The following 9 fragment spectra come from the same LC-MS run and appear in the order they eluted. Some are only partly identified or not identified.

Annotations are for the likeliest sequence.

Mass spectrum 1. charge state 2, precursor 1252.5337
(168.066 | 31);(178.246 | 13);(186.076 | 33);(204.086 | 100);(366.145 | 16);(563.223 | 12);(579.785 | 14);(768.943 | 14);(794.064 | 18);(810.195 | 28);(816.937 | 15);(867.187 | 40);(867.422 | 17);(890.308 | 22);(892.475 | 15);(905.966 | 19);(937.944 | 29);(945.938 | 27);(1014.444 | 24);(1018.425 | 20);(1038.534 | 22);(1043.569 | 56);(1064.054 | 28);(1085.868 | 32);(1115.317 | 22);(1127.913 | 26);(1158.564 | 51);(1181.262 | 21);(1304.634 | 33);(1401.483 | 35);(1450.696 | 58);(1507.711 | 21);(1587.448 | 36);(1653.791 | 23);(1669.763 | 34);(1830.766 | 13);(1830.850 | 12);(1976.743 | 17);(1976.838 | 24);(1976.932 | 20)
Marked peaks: no assignments
Suggested sequence: no confident match
Neutral mass: 2503.053 Da

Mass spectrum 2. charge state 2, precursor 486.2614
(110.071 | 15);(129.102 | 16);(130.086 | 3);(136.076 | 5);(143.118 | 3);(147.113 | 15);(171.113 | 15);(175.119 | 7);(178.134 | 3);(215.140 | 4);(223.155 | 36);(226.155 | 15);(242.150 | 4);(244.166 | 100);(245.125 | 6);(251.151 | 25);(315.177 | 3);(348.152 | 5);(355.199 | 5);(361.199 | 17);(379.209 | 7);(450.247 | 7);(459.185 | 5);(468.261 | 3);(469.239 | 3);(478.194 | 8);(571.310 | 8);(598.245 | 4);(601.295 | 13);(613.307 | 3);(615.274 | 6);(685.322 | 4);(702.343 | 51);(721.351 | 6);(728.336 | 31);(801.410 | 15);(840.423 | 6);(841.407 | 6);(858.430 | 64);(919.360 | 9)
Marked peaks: no assignments
Suggested sequence: no confident match
Neutral mass: 970.508 Da

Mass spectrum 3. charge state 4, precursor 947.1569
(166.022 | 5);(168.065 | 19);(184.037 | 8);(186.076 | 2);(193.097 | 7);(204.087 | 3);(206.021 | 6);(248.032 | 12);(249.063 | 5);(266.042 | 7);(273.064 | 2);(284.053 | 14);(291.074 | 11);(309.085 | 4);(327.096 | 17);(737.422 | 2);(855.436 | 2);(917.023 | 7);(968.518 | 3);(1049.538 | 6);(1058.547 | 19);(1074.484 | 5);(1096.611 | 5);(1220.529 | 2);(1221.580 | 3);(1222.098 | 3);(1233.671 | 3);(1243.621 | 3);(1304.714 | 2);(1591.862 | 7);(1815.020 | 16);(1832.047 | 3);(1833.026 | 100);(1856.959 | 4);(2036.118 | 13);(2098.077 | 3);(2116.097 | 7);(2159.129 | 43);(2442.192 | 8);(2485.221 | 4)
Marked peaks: no assignments
Suggested sequence: none found
Neutral mass: 3784.598 Da

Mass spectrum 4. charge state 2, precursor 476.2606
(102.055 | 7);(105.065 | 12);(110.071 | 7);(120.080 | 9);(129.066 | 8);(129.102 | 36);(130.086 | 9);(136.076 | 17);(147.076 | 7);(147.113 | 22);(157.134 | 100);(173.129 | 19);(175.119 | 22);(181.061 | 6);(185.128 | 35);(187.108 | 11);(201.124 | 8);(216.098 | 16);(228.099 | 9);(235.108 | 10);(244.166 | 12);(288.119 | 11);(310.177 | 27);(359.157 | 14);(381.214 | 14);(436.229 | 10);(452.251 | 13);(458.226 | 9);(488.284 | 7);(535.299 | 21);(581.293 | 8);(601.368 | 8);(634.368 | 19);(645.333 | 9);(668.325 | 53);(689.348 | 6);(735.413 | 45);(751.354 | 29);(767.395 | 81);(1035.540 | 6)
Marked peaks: y_1 = 147.11, y_2 = 310.18, y_3 = 381.21, y_4 = 452.25, y_5 = 581.29, y_6 = 668.33, y_7 = 767.40, b_2 = 185.13, y_1-H2O = 129.10, y_1-NH3 = 130.09, a_2 = 157.13, int VS = 187.11, int AY = 235.11, int SEA = 288.12, int SEAA = 359.16, imm. E = 102.06, imm. Y = 136.08
Suggested sequence: AIVSEAAYK (confidence 0.99)
Elemental formula: C43H70N10O14; Intensity explained: 60%; Neutral mass: 950.507 Da

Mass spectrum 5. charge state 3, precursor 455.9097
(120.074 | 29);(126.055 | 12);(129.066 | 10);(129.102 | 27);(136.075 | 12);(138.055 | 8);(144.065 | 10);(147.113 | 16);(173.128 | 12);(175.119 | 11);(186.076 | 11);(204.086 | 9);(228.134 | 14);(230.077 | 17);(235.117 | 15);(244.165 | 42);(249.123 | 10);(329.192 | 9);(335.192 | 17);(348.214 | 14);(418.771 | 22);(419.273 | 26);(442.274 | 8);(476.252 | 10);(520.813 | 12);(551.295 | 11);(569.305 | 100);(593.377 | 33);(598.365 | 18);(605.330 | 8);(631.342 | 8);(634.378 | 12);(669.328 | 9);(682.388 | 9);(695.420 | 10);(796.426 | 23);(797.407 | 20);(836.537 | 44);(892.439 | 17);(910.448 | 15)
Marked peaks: y_1 = 147.11, y_3 = 335.19, y_5 = 569.31, y_6 = 682.39, y_7 = 796.43, b_2 = 129.07, b_3 = 228.13, b_9 = 797.41, y_1-H2O = 129.10, y_5-H2O = 551.30, int DGG = 230.08
Suggested sequence: GAVDGGLNIPHSTK (confidence 0.99)
Elemental formula: C58H96N18O20; Intensity explained: 37%; Neutral mass: 1364.707 Da

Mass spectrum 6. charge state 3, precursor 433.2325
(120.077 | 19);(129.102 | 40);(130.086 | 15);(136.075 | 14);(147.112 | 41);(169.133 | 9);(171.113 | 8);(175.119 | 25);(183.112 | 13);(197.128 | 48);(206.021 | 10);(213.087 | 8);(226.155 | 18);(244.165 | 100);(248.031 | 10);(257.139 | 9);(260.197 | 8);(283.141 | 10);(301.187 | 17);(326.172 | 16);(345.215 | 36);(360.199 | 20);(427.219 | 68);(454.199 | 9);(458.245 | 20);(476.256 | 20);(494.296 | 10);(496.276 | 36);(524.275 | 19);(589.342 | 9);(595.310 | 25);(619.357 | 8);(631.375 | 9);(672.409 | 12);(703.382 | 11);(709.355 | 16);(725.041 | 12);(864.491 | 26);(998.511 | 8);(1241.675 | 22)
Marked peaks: no assignments
Suggested sequence: no reliable match
Neutral mass: 1296.676 Da

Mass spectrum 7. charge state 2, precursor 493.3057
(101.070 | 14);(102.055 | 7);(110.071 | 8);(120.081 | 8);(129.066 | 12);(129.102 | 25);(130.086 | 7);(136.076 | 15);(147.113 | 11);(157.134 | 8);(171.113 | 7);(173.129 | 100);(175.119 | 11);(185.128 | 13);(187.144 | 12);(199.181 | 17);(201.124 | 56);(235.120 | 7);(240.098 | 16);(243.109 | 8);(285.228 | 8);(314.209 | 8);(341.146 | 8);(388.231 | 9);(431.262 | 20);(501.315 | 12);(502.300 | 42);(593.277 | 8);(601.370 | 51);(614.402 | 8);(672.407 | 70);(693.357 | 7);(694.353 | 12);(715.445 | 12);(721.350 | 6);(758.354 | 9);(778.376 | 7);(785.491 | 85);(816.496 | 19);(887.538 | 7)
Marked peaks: y_1 = 147.11, y_4 = 431.26, y_5 = 502.30, y_6 = 601.37, y_7 = 672.41, y_8 = 785.49, b_2 = 201.12, b_3 = 314.21, y_1-H2O = 129.10, y_1-NH3 = 130.09, a_2 = 173.13, int AG-CO = 101.07, int AG = 129.07, int IA-CO = 157.13, int AV = 171.11, int IA = 185.13, int AGN = 243.11
Suggested sequence: TVIAVAGNLK (confidence 0.99)
Elemental formula: C44H80N12O13; Intensity explained: 70%; Neutral mass: 984.597 Da

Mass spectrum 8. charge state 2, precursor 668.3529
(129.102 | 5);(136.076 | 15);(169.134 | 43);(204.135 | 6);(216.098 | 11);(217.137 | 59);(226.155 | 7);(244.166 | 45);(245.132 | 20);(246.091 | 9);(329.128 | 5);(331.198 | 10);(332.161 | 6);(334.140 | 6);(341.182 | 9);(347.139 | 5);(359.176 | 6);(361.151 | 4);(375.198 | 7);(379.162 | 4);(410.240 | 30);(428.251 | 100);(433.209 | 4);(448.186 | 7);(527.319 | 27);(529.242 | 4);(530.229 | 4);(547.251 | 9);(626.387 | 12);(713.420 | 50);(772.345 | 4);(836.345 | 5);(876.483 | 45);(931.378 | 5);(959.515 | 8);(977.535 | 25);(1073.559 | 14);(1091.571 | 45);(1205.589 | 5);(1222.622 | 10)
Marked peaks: y_2 = 244.17, y_3 = 331.20, y_4 = 428.25, y_5 = 527.32, y_6 = 626.39, y_7 = 713.42, y_8 = 876.48, y_9 = 977.54, y_10 = 1091.57, y_11 = 1222.62, b_2 = 245.13, b_3 = 359.18, y_1-H2O = 129.10, y_2-H2O = 226.16, y_4-H2O = 410.24, y_9-H2O = 959.52, y_10-H2O = 1073.56, y_11-NH3 = 1205.59, a_2 = 217.14, int NT = 216.10, int MN = 246.09, int MNT-H2O = 329.13, int MNT = 347.14, int NTY-H2O = 361.15, int NTY = 379.16, imm. Y = 136.08
Suggested sequence: IMNTYSVVPSPK (confidence 0.99)
Elemental formula: C60H98N14O18S; Intensity explained: 83%; Neutral mass: 1334.691 Da

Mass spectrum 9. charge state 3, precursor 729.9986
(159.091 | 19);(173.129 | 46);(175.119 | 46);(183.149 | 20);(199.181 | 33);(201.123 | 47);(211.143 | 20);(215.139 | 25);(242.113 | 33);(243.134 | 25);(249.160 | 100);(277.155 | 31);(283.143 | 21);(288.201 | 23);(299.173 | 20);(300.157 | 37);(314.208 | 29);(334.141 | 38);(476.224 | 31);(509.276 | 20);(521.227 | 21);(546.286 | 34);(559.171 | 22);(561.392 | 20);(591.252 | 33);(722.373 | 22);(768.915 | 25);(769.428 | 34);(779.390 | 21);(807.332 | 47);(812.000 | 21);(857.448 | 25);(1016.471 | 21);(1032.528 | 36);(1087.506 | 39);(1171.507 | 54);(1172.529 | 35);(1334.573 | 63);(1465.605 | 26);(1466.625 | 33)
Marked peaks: y_1 = 175.12, y_3 = 476.22, y_4 = 591.25, y_6 = 807.33, y_10 = 1171.51, y_11 = 1334.57, y_12 = 1465.61, b_2 = 277.16, a_2 = 249.16, int GEI = 300.16, int FGE = 334.14, imm. W = 159.09
Suggested sequence: YLFGEIMYGGHITDDWDR (confidence 0.90)
Elemental formula: C100H138N24O30S; Intensity explained: 41%; Neutral mass: 2186.974 Da

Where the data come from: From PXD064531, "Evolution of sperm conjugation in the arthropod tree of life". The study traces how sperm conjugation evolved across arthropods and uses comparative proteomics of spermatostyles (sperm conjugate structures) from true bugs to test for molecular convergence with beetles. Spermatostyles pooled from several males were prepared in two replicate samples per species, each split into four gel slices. The proteins underwent trypsin digestion. Data were collected on Orbitrap Fusion Lumos.